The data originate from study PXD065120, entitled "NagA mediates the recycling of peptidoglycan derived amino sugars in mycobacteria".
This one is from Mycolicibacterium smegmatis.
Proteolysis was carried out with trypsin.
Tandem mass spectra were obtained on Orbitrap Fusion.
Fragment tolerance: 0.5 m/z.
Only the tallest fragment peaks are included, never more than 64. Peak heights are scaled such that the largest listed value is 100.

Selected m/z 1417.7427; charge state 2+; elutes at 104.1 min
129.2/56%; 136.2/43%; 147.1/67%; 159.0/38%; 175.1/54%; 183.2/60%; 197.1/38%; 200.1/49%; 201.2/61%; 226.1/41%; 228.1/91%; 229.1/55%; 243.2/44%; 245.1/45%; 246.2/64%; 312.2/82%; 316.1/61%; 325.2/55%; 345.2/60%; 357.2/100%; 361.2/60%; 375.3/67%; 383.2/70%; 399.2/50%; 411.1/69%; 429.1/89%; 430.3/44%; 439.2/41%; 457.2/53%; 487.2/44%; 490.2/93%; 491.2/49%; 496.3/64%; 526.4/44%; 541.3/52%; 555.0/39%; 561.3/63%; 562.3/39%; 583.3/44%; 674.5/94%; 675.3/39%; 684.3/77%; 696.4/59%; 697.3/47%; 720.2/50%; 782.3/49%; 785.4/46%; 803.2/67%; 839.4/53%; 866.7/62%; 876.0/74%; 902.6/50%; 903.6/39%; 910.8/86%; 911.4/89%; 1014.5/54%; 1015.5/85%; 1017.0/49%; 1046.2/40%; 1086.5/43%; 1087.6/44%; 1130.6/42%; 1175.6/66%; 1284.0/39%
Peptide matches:
#1 AAGATDIEERPVVGAPVDALVELADEVK	secure
Chemical formula: C123H204N32O44; Theoretical neutral mass: 2833.4709 Da; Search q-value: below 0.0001; Taxon: Mycolicibacterium smegmatis; Order taken from the database: A1-G3, A4-D6, I7-R10, P11-D18, V21-E22
Ions assigned: y1 (147.1), b3 (200.1), y2-H2O (228.1), y2 (246.2), y3 (375.3), b6 (487.2), y4 (490.2), y5 (561.3), y6 (674.5), y6 M+1 (675.3), y8 (902.6), b10 (1014.5), y9 (1015.5), y10 (1086.5)